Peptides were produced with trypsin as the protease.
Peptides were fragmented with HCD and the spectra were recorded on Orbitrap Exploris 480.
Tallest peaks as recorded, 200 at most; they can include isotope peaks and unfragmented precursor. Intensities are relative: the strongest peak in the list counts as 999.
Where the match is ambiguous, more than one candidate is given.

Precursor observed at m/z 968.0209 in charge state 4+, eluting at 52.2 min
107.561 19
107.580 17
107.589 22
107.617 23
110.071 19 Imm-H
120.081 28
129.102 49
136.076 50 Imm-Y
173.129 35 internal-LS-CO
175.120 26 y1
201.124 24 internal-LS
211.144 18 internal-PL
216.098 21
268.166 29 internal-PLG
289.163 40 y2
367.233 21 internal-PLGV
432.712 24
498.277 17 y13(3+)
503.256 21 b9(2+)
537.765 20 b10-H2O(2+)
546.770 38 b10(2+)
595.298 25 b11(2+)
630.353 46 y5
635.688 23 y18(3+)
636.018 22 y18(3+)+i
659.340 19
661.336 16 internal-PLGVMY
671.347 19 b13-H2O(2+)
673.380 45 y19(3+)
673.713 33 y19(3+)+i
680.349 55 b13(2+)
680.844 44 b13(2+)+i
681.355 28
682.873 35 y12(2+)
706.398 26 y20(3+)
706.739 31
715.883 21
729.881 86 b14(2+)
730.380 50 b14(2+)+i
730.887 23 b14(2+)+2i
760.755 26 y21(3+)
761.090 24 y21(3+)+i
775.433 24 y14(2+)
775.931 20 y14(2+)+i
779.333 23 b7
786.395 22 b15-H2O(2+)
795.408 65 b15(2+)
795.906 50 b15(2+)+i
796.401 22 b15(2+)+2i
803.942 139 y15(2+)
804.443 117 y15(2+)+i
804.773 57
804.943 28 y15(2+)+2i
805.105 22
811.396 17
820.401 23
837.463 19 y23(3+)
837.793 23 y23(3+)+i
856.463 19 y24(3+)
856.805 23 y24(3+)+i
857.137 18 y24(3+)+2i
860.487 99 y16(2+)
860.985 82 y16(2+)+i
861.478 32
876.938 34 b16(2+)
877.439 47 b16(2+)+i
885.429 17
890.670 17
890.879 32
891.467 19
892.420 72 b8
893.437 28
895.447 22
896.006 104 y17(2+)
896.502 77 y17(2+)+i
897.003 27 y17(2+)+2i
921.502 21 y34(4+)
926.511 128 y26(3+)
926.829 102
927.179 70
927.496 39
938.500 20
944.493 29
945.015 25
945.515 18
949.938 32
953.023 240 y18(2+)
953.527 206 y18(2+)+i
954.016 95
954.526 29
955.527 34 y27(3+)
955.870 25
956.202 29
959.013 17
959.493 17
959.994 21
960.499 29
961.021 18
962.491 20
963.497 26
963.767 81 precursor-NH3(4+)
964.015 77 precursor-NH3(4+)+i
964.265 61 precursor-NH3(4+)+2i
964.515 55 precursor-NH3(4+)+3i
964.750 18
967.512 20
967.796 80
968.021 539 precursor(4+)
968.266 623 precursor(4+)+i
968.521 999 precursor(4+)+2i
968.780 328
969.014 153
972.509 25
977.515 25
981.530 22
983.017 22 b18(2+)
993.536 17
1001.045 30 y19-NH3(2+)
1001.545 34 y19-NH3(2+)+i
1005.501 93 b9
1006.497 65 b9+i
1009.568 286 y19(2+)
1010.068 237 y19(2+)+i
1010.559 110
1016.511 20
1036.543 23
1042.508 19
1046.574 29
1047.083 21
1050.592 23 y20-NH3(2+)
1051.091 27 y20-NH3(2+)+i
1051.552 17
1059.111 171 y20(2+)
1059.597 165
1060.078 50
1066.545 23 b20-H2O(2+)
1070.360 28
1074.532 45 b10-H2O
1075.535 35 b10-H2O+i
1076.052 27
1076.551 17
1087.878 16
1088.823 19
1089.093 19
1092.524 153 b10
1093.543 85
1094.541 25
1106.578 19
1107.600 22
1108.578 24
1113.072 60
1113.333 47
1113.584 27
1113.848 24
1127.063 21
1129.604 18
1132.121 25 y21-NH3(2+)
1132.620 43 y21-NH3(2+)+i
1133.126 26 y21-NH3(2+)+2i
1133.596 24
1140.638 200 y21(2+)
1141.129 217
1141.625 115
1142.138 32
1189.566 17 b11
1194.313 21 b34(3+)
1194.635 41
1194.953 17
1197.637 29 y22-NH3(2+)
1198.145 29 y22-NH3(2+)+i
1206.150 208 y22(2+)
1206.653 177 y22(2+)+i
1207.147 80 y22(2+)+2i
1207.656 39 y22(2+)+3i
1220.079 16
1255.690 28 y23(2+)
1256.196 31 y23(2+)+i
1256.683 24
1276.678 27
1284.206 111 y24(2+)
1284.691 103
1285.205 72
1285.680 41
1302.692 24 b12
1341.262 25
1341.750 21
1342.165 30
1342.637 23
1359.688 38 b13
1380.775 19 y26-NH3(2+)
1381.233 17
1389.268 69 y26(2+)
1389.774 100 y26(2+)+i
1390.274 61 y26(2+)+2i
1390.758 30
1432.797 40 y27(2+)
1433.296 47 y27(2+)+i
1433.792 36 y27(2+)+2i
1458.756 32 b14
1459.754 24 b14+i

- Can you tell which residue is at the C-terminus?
  Arginine, written R.

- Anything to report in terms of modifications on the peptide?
  No.

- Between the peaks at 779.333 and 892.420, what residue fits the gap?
  gap=113.087; residue=leucine or isoleucine (L/I); residue mass=113.084

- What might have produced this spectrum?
  GERDGYTLLSPLGVMYVLNALGGKHGIGRVDIVENR
Certainty: 0.99